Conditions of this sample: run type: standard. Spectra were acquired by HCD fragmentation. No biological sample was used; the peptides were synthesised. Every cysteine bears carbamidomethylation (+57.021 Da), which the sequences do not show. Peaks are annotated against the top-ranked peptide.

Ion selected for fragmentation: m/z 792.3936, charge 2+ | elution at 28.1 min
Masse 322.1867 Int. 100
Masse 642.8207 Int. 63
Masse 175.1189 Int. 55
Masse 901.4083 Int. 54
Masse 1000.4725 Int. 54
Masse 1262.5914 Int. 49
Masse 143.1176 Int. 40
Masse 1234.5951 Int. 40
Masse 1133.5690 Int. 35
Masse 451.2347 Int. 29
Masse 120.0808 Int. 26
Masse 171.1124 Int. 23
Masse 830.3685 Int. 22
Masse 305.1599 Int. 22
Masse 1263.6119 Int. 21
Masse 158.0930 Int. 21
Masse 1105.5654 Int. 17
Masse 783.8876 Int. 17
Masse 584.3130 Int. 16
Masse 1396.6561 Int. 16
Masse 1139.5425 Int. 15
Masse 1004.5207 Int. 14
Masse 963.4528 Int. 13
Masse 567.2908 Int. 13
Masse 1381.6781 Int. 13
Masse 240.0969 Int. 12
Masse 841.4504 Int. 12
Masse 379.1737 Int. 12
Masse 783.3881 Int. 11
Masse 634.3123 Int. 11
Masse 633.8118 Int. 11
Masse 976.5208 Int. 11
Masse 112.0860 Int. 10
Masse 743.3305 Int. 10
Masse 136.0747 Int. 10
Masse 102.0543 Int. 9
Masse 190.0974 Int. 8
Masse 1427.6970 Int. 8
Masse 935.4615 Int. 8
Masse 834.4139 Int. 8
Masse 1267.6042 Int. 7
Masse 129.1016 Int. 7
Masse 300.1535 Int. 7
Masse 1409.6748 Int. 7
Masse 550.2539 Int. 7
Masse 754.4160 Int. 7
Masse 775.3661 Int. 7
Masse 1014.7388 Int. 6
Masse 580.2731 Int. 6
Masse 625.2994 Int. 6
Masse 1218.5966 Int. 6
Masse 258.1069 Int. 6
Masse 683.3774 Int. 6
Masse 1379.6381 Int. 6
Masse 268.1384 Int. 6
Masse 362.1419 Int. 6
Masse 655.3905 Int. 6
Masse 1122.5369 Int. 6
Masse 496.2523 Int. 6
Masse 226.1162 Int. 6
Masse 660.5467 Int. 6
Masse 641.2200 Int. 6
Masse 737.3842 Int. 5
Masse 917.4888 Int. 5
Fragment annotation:
imm(E): 102.0543
imm(R-NH3): 112.0860
imm(F): 120.0808
imm(Y): 136.0747
a2: 143.1176
y1-NH3: 158.0930
b2: 171.1124
y1: 175.1189
int(EQ-H2O): 240.0969
int(EQ): 258.1069
b3: 300.1535
y2-NH3: 305.1599
y2: 322.1867
y3: 451.2347
b10++: 567.2908
y4: 580.2731
b5: 584.3130
y10-H2O++: 633.8118
y10-NH3++: 634.3123
y10++: 642.8207
a6: 655.3905
b6: 683.3774
b7-NH3: 737.3842
y5: 743.3305
b7: 754.4160
prec-H2O++: 783.3881
prec-NH3++: 783.8876
y6: 830.3685
b8: 841.4504
y7: 901.4083
a9: 976.5208
y8: 1000.4725
b9: 1004.5207
a10: 1105.5654
b10: 1133.5690
y9-NH3: 1139.5425
b11: 1262.5914
y10-NH3: 1267.6042
a12: 1381.6781
y11-NH3: 1396.6561
b12: 1409.6748
Candidate peptides: {"AVEQRVASYEEFR": "99%"}
Modifications: none
Precursor error: -0.8 ppm
Bonds covered: 10 of 12
Observed mass: 1582.773 Da
Residues the ladder does not order: A1-V2, Q4-R5